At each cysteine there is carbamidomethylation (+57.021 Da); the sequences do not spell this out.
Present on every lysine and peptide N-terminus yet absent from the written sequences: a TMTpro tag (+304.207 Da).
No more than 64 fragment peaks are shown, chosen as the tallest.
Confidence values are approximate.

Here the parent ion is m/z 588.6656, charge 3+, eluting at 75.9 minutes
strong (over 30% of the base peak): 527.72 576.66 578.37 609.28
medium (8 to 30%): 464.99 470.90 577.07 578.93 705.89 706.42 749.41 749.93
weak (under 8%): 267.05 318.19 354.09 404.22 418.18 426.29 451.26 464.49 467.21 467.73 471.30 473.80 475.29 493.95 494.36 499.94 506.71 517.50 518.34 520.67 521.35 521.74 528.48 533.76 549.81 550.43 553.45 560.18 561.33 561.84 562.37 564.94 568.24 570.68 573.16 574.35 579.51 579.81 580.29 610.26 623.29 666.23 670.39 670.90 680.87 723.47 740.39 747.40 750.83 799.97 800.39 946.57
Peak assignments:
  267.05 y(2) +TF
  354.09 y(3) +S
  609.28 y(6) +PSA
  521.35 y(7)^2 +K
  549.81 y(8)^2 +G
  623.29 y(9)^2 +F
  680.87 y(10)^2 +D
  404.22 b(1) +V
  578.37 b(5)^2
  670.39 b(7)^2 +PS
  705.89 b(8)^2 +A
  749.41 b(9)^2 +S
  799.97 b(10)^2 +T
  610.26 y(6)+i
Suggested sequence: VDFGKPSASTF
Certainty: near certain, 99%
Mods: only the fixed ones
Elemental formula: C69[13C]14H128N14[15N]4O23
Precursor error: -0.1 ppm
Intensity explained: 43%
From protein: MucB/RseB N-terminal domain-containing protein (KY5_4729, A0A291QE18)
Location: 282-292
Organism: Streptomyces formicae
Observed mass: 1762.975 Da
Termini: one end was not made by the enzyme

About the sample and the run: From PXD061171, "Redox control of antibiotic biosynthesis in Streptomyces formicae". The biological source of the sample is Streptomyces formicae. Conditions of this sample: material: whole-cell biomass; medium: SFM agar; time: 5 days growth. Proteins were digested with trypsin. The instrument in this experiment was Orbitrap Eclipse; ions were fragmented by CID. Expect fragment mass errors of up to 0.5 m/z.